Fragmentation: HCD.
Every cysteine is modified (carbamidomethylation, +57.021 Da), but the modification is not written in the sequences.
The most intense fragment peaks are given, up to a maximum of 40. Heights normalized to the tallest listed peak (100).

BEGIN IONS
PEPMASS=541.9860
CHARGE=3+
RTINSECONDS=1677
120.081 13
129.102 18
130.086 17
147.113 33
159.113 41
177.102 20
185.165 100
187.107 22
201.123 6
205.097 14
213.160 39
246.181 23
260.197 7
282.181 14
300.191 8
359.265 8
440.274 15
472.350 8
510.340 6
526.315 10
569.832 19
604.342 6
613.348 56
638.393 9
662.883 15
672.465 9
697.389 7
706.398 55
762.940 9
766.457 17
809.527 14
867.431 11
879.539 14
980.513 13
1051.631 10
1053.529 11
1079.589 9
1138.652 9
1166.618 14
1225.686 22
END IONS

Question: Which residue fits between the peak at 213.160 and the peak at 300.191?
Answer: Gap 87.031: serine (S), residue mass 87.032.

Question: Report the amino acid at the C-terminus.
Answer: Lysine, symbol K.

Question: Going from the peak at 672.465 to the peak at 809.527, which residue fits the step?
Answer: The distance between the peaks is 137.062, which fits the residue mass of histidine (H), 137.059.

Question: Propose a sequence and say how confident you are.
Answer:
1) VLSVSSGGQHTVLLVK (almost certain, 99%)

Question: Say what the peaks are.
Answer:
y(1)-H2O 129.10
y(1)-NH3 130.09
y(1) 147.11
int. SV-CO 159.11
a(2) 185.17
int. SV 187.11
int. LS 201.12
b(2) 213.16
y(2) 246.18
b(3)-H2O 282.18
b(3) 300.19
y(3) 359.27
y(4) 472.35
y(10)(2+) 526.32
y(11)(2+) 569.83
y(12)-H2O(2+) 604.34
y(12)(2+) 613.35
y(13)(2+) 662.88
y(6) 672.47
y(14)-H2O(2+) 697.39
y(14)(2+) 706.40
y(15)(2+) 762.94
y(7) 809.53
y(10) 1051.63
b(11) 1053.53
y(11) 1138.65
y(12) 1225.69